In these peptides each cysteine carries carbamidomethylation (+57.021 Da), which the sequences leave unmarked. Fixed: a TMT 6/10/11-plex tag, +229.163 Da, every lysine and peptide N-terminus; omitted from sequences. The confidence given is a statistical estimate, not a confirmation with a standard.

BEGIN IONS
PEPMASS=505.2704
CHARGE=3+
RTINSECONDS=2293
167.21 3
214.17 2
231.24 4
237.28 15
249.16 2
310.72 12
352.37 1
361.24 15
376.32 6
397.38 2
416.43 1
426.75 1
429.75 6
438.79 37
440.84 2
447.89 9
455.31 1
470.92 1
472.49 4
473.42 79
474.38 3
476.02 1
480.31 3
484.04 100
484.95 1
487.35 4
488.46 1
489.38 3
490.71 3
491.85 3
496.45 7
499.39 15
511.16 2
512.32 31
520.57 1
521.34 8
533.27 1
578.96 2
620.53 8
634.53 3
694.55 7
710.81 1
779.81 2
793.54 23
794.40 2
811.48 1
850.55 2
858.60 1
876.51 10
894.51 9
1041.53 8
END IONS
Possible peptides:
- GEYDVTM[Oxidation]PK	very high, 99%
Mods: oxidation on M7
Calculated monoisotopic mass: 1512.7900 Da
Explained intensity: 64%
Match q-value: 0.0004
From protein: AHNAK nucleoprotein (Ahnak, E9Q616)
Position in protein: 961-969
Fragment annotation: {"y_1": 376.32, "y_2": 473.42, "y_2++": 237.28, "y_3": 620.53, "y_3++": 310.72, "y_4++": 361.24, "b_4": 694.55, "b_5": 793.54, "b_5++": 397.38, "b_6": 894.51, "b_6++": 447.89, "b_7": 1041.53, "b_7++": 521.34, "b_6-H2O": 876.51, "b_6-H2O++": 438.79, "b_7-H2O++": 512.32, "p-H2O+++": 499.39, "y_2 isotope": 474.38, "b_5 isotope": 794.40}

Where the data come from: The biological source of the sample is Mus musculus. Cross-sectional aging study of hearts from genetically diverse Diversity Outbred mice at 6, 12 and 18 months of age, combining transcriptome and TMT proteome data to find age-related changes and genetic loci modulating them. Ten mice of mixed age and sex were labelled per TMT 10-plex batch, and each batch was fractionated. The sample: strain: Diversity Outbred; material: heart; mixed in run: 10 mice of ages 6, 12 and 18 months, both sexes. The proteins underwent trypsin digestion. Acquisition: CID on Orbitrap Fusion. Fragment tolerance: 0.5 m/z.